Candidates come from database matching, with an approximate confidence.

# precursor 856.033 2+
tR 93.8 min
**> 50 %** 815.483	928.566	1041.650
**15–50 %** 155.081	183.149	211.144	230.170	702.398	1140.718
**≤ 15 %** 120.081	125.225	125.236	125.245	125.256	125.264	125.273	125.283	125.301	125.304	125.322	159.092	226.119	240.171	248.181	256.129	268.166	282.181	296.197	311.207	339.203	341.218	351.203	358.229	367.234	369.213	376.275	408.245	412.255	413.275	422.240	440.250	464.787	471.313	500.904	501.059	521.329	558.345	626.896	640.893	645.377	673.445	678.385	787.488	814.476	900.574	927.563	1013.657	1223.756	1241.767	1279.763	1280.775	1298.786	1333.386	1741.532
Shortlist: {"[TMT6plex]-QLSSGLLLVTGPLAL": "99%"}
PTMs: a TMT 6/10/11-plex tag on the N-terminus; Calculated monoisotopic mass: 1710.0494 Da; Intensity explained: 70%; Cleavages seen: 11 of 14; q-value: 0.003; Protein: Large ribosomal subunit protein eL6 (rpl6, A0A8C4ZEL1); Protein's organism: Gadus morhua; Peptide ends: one end was not made by the enzyme; Order taken from the database: P12-L15
Ions assigned: b7+ at 928.566; b6+ at 815.483; b8+ at 1041.650; b5+ at 702.398; int PL-CO at 183.149; b9+ at 1140.718; whole tag at 230.170; int PL at 211.144; int GP at 155.081; a6+ at 787.488; b1+ at 358.229; int GPL at 268.166; int TGP at 256.129; b2+ at 471.313; b3+ at 558.345; int GPLA at 339.203; int PLA at 282.181; y4+ at 413.275; b4+ at 645.377; b10+ at 1241.767; b11-H2O+ at 1280.775; a7+ at 900.574; b11+ at 1298.786; a8+ at 1013.657; int TGPL at 369.213; b10-H2O+ at 1223.756

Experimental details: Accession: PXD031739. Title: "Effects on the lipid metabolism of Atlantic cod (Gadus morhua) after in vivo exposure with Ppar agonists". The sample is from Gadus morhua. Liver lysed in urea, trypsin digested, TMT 10-plex labelled, high-pH reversed-phase fractionated into 8 fractions, 2-hour nano-LC gradient, Q Exactive HF. The sample: material: liver. The digestion used trypsin. The peptide ions were fragmented by HCD.